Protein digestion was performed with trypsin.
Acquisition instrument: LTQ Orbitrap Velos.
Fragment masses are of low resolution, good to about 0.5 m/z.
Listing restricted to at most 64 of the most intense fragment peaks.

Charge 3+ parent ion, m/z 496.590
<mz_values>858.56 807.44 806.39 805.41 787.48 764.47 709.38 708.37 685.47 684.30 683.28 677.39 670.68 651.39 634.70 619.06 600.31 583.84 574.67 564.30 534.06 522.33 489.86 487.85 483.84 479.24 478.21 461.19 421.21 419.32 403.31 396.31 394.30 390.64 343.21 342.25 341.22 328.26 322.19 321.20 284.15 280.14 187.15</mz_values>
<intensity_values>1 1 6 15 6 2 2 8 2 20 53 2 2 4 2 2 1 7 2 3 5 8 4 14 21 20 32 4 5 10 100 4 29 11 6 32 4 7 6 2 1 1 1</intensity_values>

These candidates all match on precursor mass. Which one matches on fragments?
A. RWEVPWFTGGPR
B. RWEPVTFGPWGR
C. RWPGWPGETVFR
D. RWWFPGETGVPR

Answer: C
Number of matched b and y ions: 2 for A, 1 for B, 15 for C and 1 for D.

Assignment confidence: firm
Peaks accounted for:
403.31  y7++
683.28  b5
342.25  b5++
394.30  y7-H2O++
483.84  b8++
684.30  b5 isotope
805.41  y7
390.64  b6++
419.32  b7++
522.33  y4
708.37  y6
583.84  b10++
806.39  y7 isotope
322.19  y2
343.21  b2
787.48  y7-H2O
421.21  y3
651.39  y5
564.30  y10-H2O++
709.38  y6 isotope